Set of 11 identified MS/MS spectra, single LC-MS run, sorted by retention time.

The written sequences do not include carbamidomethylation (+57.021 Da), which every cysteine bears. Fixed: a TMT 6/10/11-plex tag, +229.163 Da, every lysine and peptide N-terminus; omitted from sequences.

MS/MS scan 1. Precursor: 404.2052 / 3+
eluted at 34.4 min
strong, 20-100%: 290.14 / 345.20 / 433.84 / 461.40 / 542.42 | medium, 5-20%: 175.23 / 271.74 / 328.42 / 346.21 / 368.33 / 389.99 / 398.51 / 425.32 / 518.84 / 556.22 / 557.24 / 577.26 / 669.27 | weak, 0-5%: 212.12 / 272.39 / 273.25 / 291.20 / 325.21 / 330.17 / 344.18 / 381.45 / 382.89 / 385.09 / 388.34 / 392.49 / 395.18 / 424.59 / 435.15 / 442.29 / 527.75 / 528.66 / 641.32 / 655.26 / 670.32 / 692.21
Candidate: DPNLHDDR (high)
Identified fragments: 175.23 y(1); 290.14 y(2); 542.42 y(4); 271.74 y(4)++; 655.26 y(5); 328.42 y(5)++; 385.09 y(6)++; 433.84 y(7)++; 345.20 b(1); 442.29 b(2); 556.22 b(3); 669.27 b(4); 461.40 b(6)++; 518.84 b(7)++; 398.51 precursor-H2O+++; 557.24 b(3) 13C; 670.32 b(4) 13C

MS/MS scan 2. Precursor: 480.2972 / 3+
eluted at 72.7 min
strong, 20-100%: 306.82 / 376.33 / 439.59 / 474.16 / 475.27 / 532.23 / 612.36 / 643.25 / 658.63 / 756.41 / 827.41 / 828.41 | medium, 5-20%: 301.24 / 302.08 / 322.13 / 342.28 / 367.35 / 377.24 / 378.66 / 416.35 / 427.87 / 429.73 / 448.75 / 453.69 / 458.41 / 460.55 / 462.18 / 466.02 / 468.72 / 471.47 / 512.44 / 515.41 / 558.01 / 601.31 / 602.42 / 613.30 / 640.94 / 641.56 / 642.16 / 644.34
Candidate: GELNLAHVK (high)
Identified fragments: 376.33 y(1); 475.27 y(2); 612.36 y(3); 306.82 y(3)++; 342.28 y(4)++; 512.44 y(7)++; 643.25 b(4); 322.13 b(4)++; 756.41 b(5); 378.66 b(5)++; 827.41 b(6); 532.23 b(8)++; 458.41 y(2)-NH3; 377.24 y(1) 13C; 613.30 y(3) 13C; 644.34 b(4) 13C; 828.41 b(6) 13C

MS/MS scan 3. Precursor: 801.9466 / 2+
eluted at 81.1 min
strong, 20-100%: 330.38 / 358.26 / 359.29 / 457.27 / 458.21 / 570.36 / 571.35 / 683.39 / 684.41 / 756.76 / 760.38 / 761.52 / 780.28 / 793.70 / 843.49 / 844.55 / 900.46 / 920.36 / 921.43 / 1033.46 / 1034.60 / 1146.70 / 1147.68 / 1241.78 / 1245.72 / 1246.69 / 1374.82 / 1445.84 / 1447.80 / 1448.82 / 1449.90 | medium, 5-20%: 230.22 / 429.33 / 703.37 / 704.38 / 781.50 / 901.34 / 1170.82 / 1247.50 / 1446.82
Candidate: QVLLCGPTAASTR (high)
Identified fragments: 703.37 y(7); 760.38 y(8); 920.36 y(9); 1033.46 y(10); 1146.70 y(11); 1245.72 y(12); 358.26 b(1); 457.27 b(2); 570.36 b(3); 683.39 b(4); 843.49 b(5); 900.46 b(6); 429.33 a(2); 359.29 b(1) 13C; 458.21 b(2) 13C

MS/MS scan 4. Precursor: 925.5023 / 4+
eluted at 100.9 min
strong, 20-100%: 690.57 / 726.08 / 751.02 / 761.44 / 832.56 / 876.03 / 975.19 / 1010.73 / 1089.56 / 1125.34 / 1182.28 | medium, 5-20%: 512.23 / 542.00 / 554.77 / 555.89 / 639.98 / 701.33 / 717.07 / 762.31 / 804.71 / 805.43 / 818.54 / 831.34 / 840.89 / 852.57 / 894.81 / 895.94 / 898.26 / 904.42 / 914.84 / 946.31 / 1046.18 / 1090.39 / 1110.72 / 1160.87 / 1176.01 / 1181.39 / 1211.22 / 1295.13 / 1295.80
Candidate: GGKPPAGSPATAASAASASAAAELEEETVEKR (fairly high)
Identified fragments: 852.57 y(13)++; 895.94 y(14)++; 975.19 y(16)++; 1010.73 y(17)++; 1046.18 y(18)++; 1089.56 y(19)++; 1125.34 y(20)++; 1211.22 y(22)++; 1295.13 y(24)++; 701.33 b(3); 512.23 b(7)++; 1110.72 b(8); 555.89 b(8)++; 639.98 b(10)++; 690.57 b(11)++; 726.08 b(12)++; 761.44 b(13)++; 876.03 b(16)++; 1176.01 b(31)+++; 1160.87 y(21)++ or b(23)-H2O++

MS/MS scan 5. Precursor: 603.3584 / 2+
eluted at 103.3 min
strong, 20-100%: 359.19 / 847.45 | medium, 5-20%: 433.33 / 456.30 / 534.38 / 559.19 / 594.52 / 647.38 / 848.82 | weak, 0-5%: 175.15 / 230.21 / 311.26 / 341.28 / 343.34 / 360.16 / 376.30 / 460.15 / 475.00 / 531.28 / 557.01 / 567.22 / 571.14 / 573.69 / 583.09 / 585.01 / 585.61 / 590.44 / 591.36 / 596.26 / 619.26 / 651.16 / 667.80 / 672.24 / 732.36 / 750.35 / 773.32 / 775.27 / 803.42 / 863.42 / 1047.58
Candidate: LIYIDPSR (high)
Identified fragments: 359.19 y(3); 750.35 y(6); 863.42 y(7); 343.34 b(1); 456.30 b(2); 619.26 b(3); 847.45 b(5); 341.28 y(3)-H2O; 594.52 precursor-H2O++; 360.16 y(3) 13C

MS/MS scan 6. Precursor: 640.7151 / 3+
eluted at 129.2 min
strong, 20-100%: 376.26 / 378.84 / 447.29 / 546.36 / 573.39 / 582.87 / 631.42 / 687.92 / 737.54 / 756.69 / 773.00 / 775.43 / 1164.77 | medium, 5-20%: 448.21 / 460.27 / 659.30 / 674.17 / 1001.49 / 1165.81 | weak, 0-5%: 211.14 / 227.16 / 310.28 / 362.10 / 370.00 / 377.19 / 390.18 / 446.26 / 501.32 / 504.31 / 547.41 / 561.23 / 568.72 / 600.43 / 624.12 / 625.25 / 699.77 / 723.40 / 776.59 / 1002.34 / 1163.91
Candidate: SMIITPEYPLVAK (high)
Identified fragments: 376.26 y(1); 447.29 y(2); 546.36 y(3); 659.30 y(4); 756.69 y(5); 378.84 y(5)++; 460.27 y(6)++; 573.39 y(8)++; 624.12 y(9)++; 561.23 b(3); 775.43 b(5); 1001.49 b(7); 501.32 b(7)++; 1164.77 b(8); 582.87 b(8)++; 631.42 b(9)++; 687.92 b(10)++; 737.54 b(11)++; 773.00 b(12)++; 377.19 y(1) 13C; 547.41 y(3) 13C; 776.59 b(5) 13C; 1002.34 b(7) 13C; 1165.81 b(8) 13C

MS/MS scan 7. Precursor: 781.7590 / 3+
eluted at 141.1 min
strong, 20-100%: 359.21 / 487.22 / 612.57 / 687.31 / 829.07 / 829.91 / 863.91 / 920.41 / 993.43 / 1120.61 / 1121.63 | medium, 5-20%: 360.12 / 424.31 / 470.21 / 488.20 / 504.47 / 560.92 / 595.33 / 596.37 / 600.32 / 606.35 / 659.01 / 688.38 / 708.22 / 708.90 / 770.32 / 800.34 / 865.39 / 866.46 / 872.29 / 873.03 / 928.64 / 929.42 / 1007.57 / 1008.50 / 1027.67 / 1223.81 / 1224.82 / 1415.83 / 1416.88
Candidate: AMYPEADIPVVQLSLQPSR (high)
Identified fragments: 359.21 y(3); 487.22 y(4); 600.32 y(5); 687.31 y(6); 800.34 y(7); 928.64 y(8); 1027.67 y(9); 1223.81 y(11); 612.57 y(11)++; 595.33 b(3); 1007.57 b(7); 504.47 b(7)++; 1120.61 b(8); 560.92 b(8)++; 659.01 b(10)++; 1415.83 b(11); 708.22 b(11)++; 829.07 b(13)++; 872.29 b(14)++; 929.42 b(15)++; 993.43 b(16)++; 470.21 y(4)-NH3; 920.41 b(15)-H2O++; 866.46 y(16)-NH3++ or y(16)-H2O++; 360.12 y(3) 13C; 488.20 y(4) 13C; 688.38 y(6) 13C; 1008.50 b(7) 13C; 1121.63 b(8) 13C; 1224.82 y(11) 13C

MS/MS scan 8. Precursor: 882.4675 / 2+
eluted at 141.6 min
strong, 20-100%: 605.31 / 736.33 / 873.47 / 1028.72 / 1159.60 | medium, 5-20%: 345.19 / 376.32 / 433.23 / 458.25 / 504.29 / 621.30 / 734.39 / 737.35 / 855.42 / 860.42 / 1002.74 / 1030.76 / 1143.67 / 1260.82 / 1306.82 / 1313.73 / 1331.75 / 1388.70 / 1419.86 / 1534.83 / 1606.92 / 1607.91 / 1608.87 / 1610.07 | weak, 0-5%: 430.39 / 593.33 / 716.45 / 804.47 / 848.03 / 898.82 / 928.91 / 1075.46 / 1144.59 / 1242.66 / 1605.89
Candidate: DLYDFFETAGK (high)
Identified fragments: 376.32 y(1); 433.23 y(2); 504.29 y(3); 605.31 y(4); 734.39 y(5); 1028.72 y(7); 1143.67 y(8); 1306.82 y(9); 1419.86 y(10); 345.19 b(1); 458.25 b(2); 621.30 b(3); 736.33 b(4); 1030.76 b(6); 1159.60 b(7); 1260.82 b(8); 1331.75 b(9); 1388.70 b(10); 716.45 y(5)-H2O; 1242.66 b(8)-H2O; 1313.73 b(9)-H2O; 430.39 a(2); 593.33 a(3); 855.42 a(5); 873.47 precursor-H2O++; 737.35 b(4) 13C; 1144.59 y(8) 13C

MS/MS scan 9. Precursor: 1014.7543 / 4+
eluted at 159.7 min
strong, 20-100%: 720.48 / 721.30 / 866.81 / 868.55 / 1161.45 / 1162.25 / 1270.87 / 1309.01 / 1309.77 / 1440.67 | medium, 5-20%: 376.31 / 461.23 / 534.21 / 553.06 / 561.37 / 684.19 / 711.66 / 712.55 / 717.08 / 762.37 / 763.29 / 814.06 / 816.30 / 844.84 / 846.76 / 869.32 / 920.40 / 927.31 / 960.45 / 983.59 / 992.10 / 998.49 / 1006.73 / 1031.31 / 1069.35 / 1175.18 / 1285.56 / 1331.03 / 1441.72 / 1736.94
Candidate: CAPGFTGSDCSAPVVPLEPLQYTVNDPAYWTGK (fairly high)
Identified fragments: 376.31 y(1); 534.21 y(3); 720.48 y(4); 1161.45 y(18)++; 1309.01 y(21)++; 461.23 b(2); 762.37 b(5); 920.40 b(7); 1440.67 b(12); 868.55 b(15)++; 1441.72 b(12) 13C

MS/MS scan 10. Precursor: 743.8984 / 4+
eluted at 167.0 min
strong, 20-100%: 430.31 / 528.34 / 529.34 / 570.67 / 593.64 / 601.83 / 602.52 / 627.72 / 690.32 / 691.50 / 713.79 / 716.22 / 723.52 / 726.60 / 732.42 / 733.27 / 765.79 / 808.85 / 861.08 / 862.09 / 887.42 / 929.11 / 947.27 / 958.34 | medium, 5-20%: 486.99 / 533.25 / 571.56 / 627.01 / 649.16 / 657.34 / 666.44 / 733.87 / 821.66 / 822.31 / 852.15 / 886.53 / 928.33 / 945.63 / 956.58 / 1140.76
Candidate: TVVWNGPVGIFEIEPFNQGTQAIAR (fairly high)
Identified fragments: 716.22 y(7); 601.83 y(11)++; 666.44 y(12)++; 861.08 y(15)++; 529.34 b(3); 886.53 b(6); 627.01 b(10)++; 821.66 b(13)++; 657.34 y(12)-H2O++; 430.31 y(4) or b(2)

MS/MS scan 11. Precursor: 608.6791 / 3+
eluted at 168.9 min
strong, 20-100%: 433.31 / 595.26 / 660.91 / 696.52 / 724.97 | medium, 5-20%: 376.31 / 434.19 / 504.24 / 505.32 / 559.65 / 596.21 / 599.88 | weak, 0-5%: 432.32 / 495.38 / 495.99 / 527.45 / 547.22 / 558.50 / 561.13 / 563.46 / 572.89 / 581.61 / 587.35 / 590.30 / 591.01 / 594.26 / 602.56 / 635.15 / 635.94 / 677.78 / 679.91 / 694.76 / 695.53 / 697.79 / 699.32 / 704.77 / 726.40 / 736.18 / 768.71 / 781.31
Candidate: MTIGMLIEAMAGK (fairly high)
Identified fragments: 376.31 y(1); 433.31 y(2); 504.24 y(3); 495.38 b(7)++; 559.65 b(8)++; 595.26 b(9)++; 660.91 b(10)++; 696.52 b(11)++; 724.97 b(12)++; 547.22 a(3); 505.32 y(3) 13C

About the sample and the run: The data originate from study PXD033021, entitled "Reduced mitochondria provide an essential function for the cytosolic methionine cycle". Sample organism: Paratrimastix pyriformis. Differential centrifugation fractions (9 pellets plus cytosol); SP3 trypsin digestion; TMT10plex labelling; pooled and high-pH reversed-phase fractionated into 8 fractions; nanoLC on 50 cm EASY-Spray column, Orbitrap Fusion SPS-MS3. Experimental condition: material: cells; tmt channels: differential centrifugation subcellular fractions (LOPIT). Cleavage enzyme: trypsin. Instrument = Orbitrap Fusion; fragmentation = CID. Fragments were measured at unit resolution, so match them within 0.5 m/z.